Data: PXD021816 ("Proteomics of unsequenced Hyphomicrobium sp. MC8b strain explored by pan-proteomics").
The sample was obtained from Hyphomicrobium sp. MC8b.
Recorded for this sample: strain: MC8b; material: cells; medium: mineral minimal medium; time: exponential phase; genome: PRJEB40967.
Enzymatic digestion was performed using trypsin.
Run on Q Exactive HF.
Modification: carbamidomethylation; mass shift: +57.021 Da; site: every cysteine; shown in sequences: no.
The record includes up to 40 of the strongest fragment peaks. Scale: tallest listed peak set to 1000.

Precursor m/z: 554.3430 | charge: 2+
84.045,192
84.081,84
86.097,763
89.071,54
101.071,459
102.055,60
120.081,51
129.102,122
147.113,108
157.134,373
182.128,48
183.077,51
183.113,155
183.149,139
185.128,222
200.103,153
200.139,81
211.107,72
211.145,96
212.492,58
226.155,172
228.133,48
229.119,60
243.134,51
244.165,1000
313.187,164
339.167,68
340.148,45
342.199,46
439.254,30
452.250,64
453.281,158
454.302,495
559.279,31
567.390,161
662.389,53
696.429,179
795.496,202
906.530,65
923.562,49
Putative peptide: LAQVELPLPK
Chance of being right: 99%
Monoisotopic mass: 1106.6699 Da
Precursor error: +1.4 ppm
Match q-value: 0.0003
Precursor neutral mass: 1106.671 Da
Interpreted peaks: {"147.113": "y(1)", "244.165": "y(2)", "454.302": "y(4)", "567.390": "y(5)", "696.429": "y(6)", "795.496": "y(7)", "923.562": "y(8)", "185.128": "b(2)", "313.187": "b(3)", "129.102": "y(1)-H2O", "226.155": "y(2)-H2O", "906.530": "y(8)-NH3", "453.281": "y(8)-H2O(2+)", "157.134": "a(2)", "183.149": "int LP-CO", "200.103": "int AQ", "200.139": "int QV-CO", "211.107": "int VE-H2O", "211.145": "int LP", "228.133": "int QV", "229.119": "int VE", "243.134": "int EL", "439.254": "int VELP", "84.045": "immonium E-H2O", "84.081": "immonium K-NH3", "86.097": "immonium L/I", "101.071": "immonium Q", "102.055": "immonium E"}